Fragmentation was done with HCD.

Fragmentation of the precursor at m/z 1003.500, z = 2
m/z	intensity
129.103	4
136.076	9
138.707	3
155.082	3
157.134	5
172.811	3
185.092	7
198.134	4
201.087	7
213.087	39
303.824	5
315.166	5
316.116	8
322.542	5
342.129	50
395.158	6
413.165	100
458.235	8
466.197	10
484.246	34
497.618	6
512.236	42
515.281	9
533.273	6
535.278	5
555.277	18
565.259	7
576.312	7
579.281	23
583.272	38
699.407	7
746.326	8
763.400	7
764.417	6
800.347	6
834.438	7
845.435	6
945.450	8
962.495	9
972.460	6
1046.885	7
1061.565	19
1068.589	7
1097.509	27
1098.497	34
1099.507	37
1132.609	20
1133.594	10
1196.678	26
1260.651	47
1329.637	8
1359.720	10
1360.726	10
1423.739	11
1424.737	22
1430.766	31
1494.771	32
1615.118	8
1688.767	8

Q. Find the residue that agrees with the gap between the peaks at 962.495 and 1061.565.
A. A residue mass of 99.068, that of valine (V), matches the observed gap of 99.070.

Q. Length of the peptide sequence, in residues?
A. 20 residues long.

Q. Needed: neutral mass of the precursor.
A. The calculation (m/z − 1.00728) × 2 returns 2004.985 Da.

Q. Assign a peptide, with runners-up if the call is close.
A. PDEAVAYGAAVQAAILM[+15.9949]GDK, probability 99%

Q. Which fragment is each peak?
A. [(466.197, "y4"), (579.281, "y5"), (763.400, "y7"), (834.438, "y8"), (962.495, "y9"), (1061.565, "y10"), (1132.609, "y11"), (1260.651, "y13"), (1423.739, "y14"), (1494.771, "y15"), (213.087, "b2"), (342.129, "b3"), (413.165, "b4"), (512.236, "b5"), (583.272, "b6"), (746.326, "b7"), (129.103, "y1-H2O"), (515.281, "y5-CH4SO"), (699.407, "y7-CH4SO"), (1359.720, "y14-CH4SO"), (1430.766, "y15-CH4SO"), (395.158, "b4-H2O"), (565.259, "b6-H2O"), (185.092, "a2"), (555.277, "a6"), (201.087, "int EA"), (316.116, "int DEA"), (136.076, "immonium Y"), (1360.726, "y14-CH4SO 13C")]

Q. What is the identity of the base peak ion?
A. Peak at m/z 413.165, assigned b4: the first 4 residues (PDEA), charge 1+.

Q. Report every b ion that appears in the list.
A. b2, b3, b4, b5, b6 and b7.

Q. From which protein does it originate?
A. Heat shock 70 kDa protein 1-like (HSPA1L, P34931), residues 367 to 386; it is shared, with other genes numbering 2.

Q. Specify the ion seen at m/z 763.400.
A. Peak m/z 763.400 -> y7: the last 7 residues (AILMGDK), charge 1+.